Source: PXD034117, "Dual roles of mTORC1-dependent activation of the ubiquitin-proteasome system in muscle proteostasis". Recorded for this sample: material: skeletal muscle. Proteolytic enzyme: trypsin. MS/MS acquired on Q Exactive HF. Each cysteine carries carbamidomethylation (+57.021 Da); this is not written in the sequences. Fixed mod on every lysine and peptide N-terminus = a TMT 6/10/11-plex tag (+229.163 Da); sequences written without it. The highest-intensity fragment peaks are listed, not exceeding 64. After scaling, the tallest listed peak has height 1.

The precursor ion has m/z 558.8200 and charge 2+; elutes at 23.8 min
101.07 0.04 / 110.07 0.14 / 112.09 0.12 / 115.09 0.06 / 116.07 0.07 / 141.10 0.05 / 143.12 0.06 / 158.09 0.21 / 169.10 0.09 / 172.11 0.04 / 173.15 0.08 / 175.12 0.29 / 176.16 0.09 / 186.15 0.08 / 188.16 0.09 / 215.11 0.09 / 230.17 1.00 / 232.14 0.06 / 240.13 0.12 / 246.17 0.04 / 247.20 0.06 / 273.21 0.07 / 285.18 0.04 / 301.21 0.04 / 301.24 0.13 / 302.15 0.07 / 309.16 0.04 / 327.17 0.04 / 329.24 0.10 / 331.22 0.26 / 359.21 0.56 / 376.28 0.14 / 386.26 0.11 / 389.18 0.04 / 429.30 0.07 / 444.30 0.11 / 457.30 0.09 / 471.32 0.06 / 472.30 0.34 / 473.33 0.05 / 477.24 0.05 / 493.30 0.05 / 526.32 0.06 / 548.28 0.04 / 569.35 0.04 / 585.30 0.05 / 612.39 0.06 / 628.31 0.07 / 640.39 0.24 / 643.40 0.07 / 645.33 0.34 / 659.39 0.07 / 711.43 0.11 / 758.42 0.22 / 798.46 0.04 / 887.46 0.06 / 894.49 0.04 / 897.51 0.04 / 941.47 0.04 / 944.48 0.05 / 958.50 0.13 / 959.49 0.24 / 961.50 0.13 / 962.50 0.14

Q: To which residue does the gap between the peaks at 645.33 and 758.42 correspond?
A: The peaks are 113.09 apart, matching leucine or isoleucine (L/I) with residue mass 113.08.

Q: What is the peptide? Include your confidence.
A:
#1 ELPAASSGR [0.90]

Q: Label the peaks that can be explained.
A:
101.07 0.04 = none / 110.07 0.14 = none / 112.09 0.12 = imm(R-NH3) / 115.09 0.06 = none / 116.07 0.07 = none / 141.10 0.05 = int PA-CO / 143.12 0.06 = none / 158.09 0.21 = y1-NH3 / 169.10 0.09 = int PA / 172.11 0.04 = none / 173.15 0.08 = none / 175.12 0.29 = y1 / 176.16 0.09 = none / 186.15 0.08 = none / 188.16 0.09 = none / 215.11 0.09 = y2-NH3 / 230.17 1.00 = intact tag / 232.14 0.06 = y2 / 240.13 0.12 = int PAA / 246.17 0.04 = none / 247.20 0.06 = none / 273.21 0.07 = none / 285.18 0.04 = none / 301.21 0.04 = none / 301.24 0.13 = none / 302.15 0.07 = y3-NH3 / 309.16 0.04 = none / 327.17 0.04 = int PAAS / 329.24 0.10 = none / 331.22 0.26 = a1 / 359.21 0.56 = b1 / 376.28 0.14 = none / 386.26 0.11 = none / 389.18 0.04 = y4-NH3 / 429.30 0.07 = none / 444.30 0.11 = a2 / 457.30 0.09 = none / 471.32 0.06 = none / 472.30 0.34 = b2 / 473.33 0.05 = none / 477.24 0.05 = y5 / 493.30 0.05 = none / 526.32 0.06 = none / 548.28 0.04 = y6 / 569.35 0.04 = b3 / 585.30 0.05 = none / 612.39 0.06 = a4 / 628.31 0.07 = y7-NH3 / 640.39 0.24 = b4 / 643.40 0.07 = none / 645.33 0.34 = y7 / 659.39 0.07 = none / 711.43 0.11 = b5 / 758.42 0.22 = y8 / 798.46 0.04 = b6 / 887.46 0.06 = none / 894.49 0.04 = none / 897.51 0.04 = none / 941.47 0.04 = none / 944.48 0.05 = none / 958.50 0.13 = none / 959.49 0.24 = none / 961.50 0.13 = none / 962.50 0.14 = none

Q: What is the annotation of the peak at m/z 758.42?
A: Peak m/z 758.42 -> y8: the last 8 residues (LPAASSGR), charge 1+.

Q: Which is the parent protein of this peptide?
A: Cardiomyopathy-associated protein 5 (Cmya5, Q70KF4), residues 1487 to 1495.

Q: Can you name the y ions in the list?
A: y1, y2, y5, y6, y7 and y8.

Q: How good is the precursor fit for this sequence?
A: The calculated m/z is 558.8142, so the error is +10.4 ppm.